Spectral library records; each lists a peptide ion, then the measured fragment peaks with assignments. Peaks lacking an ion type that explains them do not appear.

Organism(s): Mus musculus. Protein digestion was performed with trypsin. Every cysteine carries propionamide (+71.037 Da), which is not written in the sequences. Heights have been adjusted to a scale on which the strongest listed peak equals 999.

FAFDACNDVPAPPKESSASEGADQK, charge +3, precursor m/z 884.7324
191.118 / 508 [a2]
219.112 / 735 [b2]
257.161 / 70 [y2-H2O]
258.145 / 194 [y2-NH3]
263.101 / 126 [internal-FD]
275.171 / 325 [y2]
334.140 / 241 [internal-AFD]
361.117 / 83 [internal-DAC]
366.179 / 82 [b3]
404.122 / 122 [internal-CND]
405.177 / 160 [internal-AFDA]
481.208 / 154 [b4]
518.254 / 114 [y5]
715.842 / 999 [y14++]
799.888 / 524 [y16++]
849.411 / 194 [y17++]
963.944 / 108 [y19++]
964.446 / 196 [y19++ isotope]
979.424 / 104 [y10]
1050.983 / 145 [y20++]
1144.009 / 151 [y22++]
1333.614 / 127 [y13]
1430.651 / 267 [y14]
1598.770 / 386 [y16]
Posterior probability: 99%